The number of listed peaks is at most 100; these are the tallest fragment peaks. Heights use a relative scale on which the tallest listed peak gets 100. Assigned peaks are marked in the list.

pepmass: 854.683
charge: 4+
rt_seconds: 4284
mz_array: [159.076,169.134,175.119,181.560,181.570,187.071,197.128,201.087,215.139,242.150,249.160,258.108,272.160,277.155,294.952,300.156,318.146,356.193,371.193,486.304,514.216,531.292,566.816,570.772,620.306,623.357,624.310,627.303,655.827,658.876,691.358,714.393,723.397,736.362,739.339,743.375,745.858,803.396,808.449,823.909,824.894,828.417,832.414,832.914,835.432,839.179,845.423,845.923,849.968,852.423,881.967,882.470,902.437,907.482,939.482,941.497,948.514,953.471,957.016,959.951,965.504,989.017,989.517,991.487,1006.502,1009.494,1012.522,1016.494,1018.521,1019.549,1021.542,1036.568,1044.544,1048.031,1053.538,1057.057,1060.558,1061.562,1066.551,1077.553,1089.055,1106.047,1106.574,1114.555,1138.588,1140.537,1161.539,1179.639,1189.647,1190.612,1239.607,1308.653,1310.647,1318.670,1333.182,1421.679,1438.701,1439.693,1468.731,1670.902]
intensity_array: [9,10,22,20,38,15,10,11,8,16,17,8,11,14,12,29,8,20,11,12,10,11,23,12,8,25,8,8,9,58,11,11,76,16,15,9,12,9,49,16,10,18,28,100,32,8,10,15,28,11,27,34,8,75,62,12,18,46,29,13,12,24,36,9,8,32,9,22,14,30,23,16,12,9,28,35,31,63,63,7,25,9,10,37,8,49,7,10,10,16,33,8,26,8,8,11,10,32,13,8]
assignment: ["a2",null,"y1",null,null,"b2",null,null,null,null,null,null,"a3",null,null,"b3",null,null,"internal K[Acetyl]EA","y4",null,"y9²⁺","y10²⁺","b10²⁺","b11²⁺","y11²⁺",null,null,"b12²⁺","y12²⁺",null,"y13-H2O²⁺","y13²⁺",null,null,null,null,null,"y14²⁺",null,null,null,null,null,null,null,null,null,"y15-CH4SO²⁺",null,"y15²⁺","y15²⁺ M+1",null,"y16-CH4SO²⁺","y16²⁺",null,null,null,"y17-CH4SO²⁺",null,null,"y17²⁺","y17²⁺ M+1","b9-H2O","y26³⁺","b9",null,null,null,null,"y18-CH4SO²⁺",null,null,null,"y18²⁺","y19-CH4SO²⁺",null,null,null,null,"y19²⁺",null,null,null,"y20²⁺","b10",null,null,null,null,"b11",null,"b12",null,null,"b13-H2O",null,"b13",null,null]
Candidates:
1. GELVESHSK[Acetyl]MVAEVDM[Oxidation]K[Acetyl]EALASGQFRPLTR: 90%
Modified residues: acetylation on K9, oxidation on M16 and acetylation on K17
Elemental formula: C146H239N41O49S2
Calculated mass: 3414.6912 Da
Bond coverage: 18 of 29
Protein: Elongation factor 3A (YEF3, P16521)
Residues: 843-872
Taxon: Saccharomyces cerevisiae
Observed mass: 3414.703 Da
Stretches of unproven order: G1-E2, E5-K9, S22-R26, P27-T29

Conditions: This one is from Saccharomyces cerevisiae. Conditions of this sample: material: cells; medium: medium lacking leucine and uracil. Digestion: trypsin. Acquisition: HCD on Orbitrap Eclipse.